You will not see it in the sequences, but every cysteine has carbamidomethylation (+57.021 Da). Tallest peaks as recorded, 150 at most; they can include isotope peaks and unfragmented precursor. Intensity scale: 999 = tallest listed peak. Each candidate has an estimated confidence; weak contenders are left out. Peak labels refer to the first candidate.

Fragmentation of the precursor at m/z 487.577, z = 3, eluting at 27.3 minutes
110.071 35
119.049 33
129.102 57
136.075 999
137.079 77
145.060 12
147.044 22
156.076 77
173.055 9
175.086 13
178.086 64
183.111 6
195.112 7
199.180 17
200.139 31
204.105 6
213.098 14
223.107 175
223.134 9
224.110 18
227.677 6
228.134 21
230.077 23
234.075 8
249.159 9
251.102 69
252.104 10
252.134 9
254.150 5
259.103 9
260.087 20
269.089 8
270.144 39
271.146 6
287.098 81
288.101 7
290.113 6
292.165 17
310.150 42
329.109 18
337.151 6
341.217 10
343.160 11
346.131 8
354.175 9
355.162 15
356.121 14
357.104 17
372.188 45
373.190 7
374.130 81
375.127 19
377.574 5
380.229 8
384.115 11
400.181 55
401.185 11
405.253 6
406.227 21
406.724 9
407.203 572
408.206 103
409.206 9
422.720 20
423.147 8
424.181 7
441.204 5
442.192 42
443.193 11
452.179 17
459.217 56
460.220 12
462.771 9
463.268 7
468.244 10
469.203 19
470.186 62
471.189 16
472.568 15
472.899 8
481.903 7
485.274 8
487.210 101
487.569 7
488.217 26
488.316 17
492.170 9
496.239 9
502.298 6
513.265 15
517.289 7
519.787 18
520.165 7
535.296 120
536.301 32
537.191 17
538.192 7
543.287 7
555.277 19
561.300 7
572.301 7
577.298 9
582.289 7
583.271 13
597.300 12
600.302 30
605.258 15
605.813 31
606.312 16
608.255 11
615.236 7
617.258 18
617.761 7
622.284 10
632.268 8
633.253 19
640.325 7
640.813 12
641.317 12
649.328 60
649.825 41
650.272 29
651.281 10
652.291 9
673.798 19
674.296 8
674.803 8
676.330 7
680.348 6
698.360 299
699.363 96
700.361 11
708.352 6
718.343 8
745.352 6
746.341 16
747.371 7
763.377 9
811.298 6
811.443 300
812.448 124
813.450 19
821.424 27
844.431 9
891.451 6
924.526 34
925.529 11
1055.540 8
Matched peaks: 156.076: y(1)+, 213.098: y(2)+, 310.150: y(3)+, 407.203: y(4)+, 204.105: y(4)++, 535.296: y(5)+, 698.360: y(6)+, 811.443: y(7)+, 406.227: y(7)++, 924.526: y(8)+, 462.771: y(8)++, 519.787: y(9)++, 577.298: y(10)++, 605.813: y(11)++, 649.328: y(12)++, 251.102: b(2)+, 423.147: b(4)+, 537.191: b(5)+, 650.272: b(6)+, 597.300: y(11)-NH3++, 640.325: y(12)-H2O++, 640.813: y(12)-NH3++, 290.113: b(3)-H2O+, 520.165: b(5)-NH3+, 632.268: b(6)-H2O+, 633.253: b(6)-NH3+, 745.352: b(7)-H2O+, 223.107: a(2)+, 622.284: a(6)+, 481.903: p-NH3+++, 145.060: int SG, 173.055: int GD, 195.112: int PP, 200.139: int NI-CO, 228.134: int NI, 230.077: int DN, 252.134: int PPG, 260.087: int SGD, 287.098: int GDN, 292.165: int YK, 341.217: int NII, 343.160: int DNI, 374.130: int SGDN, 380.229: int KPPG, 400.181: int GDNI, 502.298: int IYKP, 110.071: H immonium, 136.075: Y immonium, 137.079: Y immonium isotope, 224.110: a(2)+ isotope, 252.104: b(2)+ isotope, 288.101: int GDN isotope, 401.185: int GDNI isotope, 406.724: y(7)++ isotope, 408.206: y(4)+ isotope, 409.206: y(4)+ 2nd isotope, 463.268: y(8)++ isotope, 536.301: y(5)+ isotope, 538.192: b(5)+ isotope, 606.312: y(11)++ isotope, 641.317: y(12)-NH3++ isotope, 649.825: y(12)++ isotope, 651.281: b(6)+ isotope, 652.291: b(6)+ 2nd isotope, 699.363: y(6)+ isotope, 700.361: y(6)+ 2nd isotope, 812.448: y(7)+ isotope, 813.450: y(7)+ 2nd isotope, 925.529: y(8)+ isotope
Putative peptide: YSGDNIIYKPPGH
Reliability: confident
Elemental formula: C67H97N17O20
Calculated monoisotopic mass: 1459.7096 Da
Matched intensity: 76%
Cleavages seen: 12 of 12
Source protein: Endoplasmic reticulum resident protein 44 (ERP44, Q9BS26)
Protein positions: 204-216
Measured neutral mass: 1459.709 Da
Peptide ends: one end was not made by the enzyme
Residues whose order the peaks leave open: none

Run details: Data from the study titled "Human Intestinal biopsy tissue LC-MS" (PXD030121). Taxon: Homo sapiens. Sample details: material: colon biopsy tissue; clinical group: severe ulcerative colitis; treatment: none (no infliximab history). Protein digestion was performed with trypsin. Fragment spectra were generated by HCD and measured on Orbitrap Exploris 480.